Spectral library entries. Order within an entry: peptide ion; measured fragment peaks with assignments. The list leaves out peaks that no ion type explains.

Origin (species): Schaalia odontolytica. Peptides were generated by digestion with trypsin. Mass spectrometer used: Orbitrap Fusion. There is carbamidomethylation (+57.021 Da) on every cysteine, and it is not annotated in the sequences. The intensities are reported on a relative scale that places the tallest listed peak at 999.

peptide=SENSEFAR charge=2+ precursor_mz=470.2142
120.081 ... 569 <imm. F>
189.087 ... 275 <a2>
217.082 ... 156 <b2>
393.224 ... 166 <y3>
522.266 ... 107 <y4>
609.297 ... 373 <y5>
706.315 ... 300 <y6-NH3>
723.341 ... 999 <y6>
P(correct): 99%

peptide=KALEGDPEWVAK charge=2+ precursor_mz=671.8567
129.102 ... 123 <y1-H2O>
147.113 ... 43 <y1>
159.091 ... 41 <imm. W>
200.139 ... 53 <b2>
218.150 ... 75 <y2>
317.218 ... 36 <y3>
413.181 ... 30 <int. PEW>
503.296 ... 58 <y4>
512.247 ... 32 <int. PEWV>
586.319 ... 29 <a6>
614.314 ... 155 <b6>
729.392 ... 352 <y6>
840.408 ... 151 <b8>
901.440 ... 155 <y8>
1012.473 ... 26 <y9-H2O>
1026.487 ... 174 <b9>
1030.483 ... 147 <y9>
1125.556 ... 125 <b10>
1143.566 ... 215 <y10>
1196.591 ... 40 <b11>
1214.604 ... 209 <y11>
1342.695 ... 999 <p>
P(correct): 99%